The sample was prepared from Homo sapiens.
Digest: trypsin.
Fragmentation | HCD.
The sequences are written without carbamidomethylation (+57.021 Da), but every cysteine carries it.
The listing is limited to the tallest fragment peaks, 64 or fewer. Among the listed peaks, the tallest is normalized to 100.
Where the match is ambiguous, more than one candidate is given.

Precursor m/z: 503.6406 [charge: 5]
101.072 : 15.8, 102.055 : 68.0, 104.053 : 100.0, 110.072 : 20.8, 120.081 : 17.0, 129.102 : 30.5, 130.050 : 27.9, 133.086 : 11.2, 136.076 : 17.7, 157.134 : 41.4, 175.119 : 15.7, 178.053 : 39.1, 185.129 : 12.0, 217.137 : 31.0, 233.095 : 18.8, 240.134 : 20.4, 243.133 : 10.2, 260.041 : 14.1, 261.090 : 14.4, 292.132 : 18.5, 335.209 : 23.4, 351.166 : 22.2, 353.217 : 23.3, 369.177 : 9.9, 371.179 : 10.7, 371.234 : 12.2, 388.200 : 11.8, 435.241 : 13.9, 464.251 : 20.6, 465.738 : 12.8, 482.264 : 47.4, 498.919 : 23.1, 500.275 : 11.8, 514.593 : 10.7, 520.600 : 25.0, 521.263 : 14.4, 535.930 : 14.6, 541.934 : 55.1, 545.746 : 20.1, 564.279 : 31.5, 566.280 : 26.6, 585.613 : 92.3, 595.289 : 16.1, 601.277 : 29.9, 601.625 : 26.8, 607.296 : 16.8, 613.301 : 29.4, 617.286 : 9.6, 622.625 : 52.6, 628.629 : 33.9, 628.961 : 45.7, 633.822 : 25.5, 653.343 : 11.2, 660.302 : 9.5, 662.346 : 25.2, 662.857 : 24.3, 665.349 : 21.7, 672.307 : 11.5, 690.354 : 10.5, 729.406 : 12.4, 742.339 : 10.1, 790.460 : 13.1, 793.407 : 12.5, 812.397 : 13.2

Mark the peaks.
175.119: y(1) +R | 435.241: y(3) +LM[+15.9949] | 566.280: y(4) +M | 665.349: y(5) +V | 793.407: y(6) +Q | 465.738: y(7)(2+) +H | 498.919: y(12)(3+) | 812.397: y(13)(2+) +E | 541.934: y(13)(3+) | 585.613: y(14)(3+) +M | 628.629: y(15)(3+) +E | 672.307: y(16)(3+) +M | 371.234: b(3) +EKL | 500.275: b(4) +E | 617.286: b(15)(3+) | 729.406: y(6)-CH4SO | 240.134: b(2)-H2O | 353.217: b(3)-H2O | 482.264: b(4)-H2O | 613.301: b(5)-H2O | 742.339: b(6)-H2O | 102.055: a(1) | 233.095: int EM-CO | 243.133: int LE | 261.090: int EM | 101.072: imm. Q | 104.053: imm. M | 110.072: imm. H | 628.961: y(15)(3+) iso1

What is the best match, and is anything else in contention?
EKLEMEMEAARHEHQVMLM[+15.9949]R
Match confidence: 90%
Other possibilities: EKLEMEMEAARHEHQVM[+15.9949]LMR (confidence 5%)

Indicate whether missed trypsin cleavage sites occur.
The chain stayed uncut after K2 and R11, which makes 2.

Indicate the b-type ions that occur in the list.
b3, b4 and b15.

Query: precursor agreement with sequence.
The theoretical value, m/z 503.6402, yields a relative error of +0.7 ppm.